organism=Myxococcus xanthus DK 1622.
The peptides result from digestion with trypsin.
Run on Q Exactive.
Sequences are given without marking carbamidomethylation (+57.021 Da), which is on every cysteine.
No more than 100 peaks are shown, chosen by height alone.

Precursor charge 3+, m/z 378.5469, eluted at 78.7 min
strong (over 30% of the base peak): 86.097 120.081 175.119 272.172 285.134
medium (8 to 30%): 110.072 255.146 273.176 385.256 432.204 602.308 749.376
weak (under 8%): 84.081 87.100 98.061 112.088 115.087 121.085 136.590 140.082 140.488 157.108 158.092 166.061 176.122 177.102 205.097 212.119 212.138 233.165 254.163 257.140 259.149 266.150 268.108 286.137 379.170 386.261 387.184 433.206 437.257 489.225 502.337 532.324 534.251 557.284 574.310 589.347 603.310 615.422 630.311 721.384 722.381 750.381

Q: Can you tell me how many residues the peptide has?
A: Residues: 9.

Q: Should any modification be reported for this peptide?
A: None.

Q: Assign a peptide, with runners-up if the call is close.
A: FHFLGFLPR (very high)

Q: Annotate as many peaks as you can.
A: imm L/I = 86.097, imm L/I isotope = 87.100, imm H = 110.072, imm R-NH3 = 112.088, imm F = 120.081, imm F isotope = 121.085, y2^2 = 136.590, y1-H2O = 157.108, y1-NH3 = 158.092, y1 = 175.119, y1 isotope = 176.122, internal GF-CO = 177.102, internal GF = 205.097, y2-H2O = 254.163, y2-NH3 = 255.146, a2 = 257.140, y2 = 272.172, y2 isotope = 273.176, b2 = 285.134, b2 isotope = 286.137, y3 = 385.256, y3 isotope = 386.261, b3 = 432.204, b3 isotope = 433.206, y4 = 532.324, a5 = 574.310, y5 = 589.347, b5 = 602.308, b5 isotope = 603.310, a6 = 721.384, a6 isotope = 722.381, b6 = 749.376, b6 isotope = 750.381

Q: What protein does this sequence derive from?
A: Ribosomal RNA small subunit methyltransferase I (rsmI, Q1D6H8), residues 131 to 139.

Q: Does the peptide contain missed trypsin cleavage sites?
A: No site was missed.